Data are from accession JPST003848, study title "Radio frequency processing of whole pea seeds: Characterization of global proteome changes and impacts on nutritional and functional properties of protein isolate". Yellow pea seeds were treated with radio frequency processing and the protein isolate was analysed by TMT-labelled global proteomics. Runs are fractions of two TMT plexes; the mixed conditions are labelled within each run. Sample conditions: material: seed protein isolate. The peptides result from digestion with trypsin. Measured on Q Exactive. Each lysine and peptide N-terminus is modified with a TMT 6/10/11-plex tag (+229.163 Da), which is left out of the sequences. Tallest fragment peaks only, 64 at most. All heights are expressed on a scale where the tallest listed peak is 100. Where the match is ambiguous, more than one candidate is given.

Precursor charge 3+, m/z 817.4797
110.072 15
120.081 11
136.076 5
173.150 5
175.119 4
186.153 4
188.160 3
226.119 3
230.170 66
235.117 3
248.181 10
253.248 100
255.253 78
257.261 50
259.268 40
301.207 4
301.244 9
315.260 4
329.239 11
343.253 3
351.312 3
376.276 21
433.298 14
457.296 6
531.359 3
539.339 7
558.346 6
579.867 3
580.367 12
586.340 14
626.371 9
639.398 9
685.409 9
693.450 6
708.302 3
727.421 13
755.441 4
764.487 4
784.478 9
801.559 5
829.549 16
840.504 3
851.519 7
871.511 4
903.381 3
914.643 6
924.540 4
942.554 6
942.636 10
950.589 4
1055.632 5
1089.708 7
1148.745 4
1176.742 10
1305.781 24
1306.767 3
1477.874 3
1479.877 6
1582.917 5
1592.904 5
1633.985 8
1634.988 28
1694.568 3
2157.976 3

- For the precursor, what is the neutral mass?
  Multiplying (m/z − 1.00728) by 3 gives a neutral mass of 2449.417 Da.

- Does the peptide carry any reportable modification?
  Negative.

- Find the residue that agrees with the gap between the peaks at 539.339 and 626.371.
  Difference 87.032, in line with serine (S) (residue mass 87.032).

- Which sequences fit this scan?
  LKEIFSEFGTITSYK [firm, 99%]

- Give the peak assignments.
  120.08: Imm-F | 136.08: Imm-Y | 230.17: whole tag | 315.26: a1 | 343.25: b1 | 376.28: y1 | 539.34: y2 | 579.87: b6-H2O 2+ | 580.37: b6-NH3 2+ | 626.37: y3 | 727.42: y4 | 755.44: b9 2+ | 801.56: a3 | 829.55: b3 | 840.50: y5 | 914.64: a4 | 942.64: b4 | 1089.71: b5 | 1148.75: a6 | 1176.74: b6 | 1305.78: b7 | 1592.90: b10-H2O
Likely interfering peptide: VQEVVSAIFGK (2+), giving 433.30: y2 | 457.30: b2 | 586.34: b3 | 685.41: b4 | 693.45: y4 | 764.49: y5 | 784.48: b5 | 851.52: y6 | 871.51: b6 | 950.59: y7 | 1055.63: b8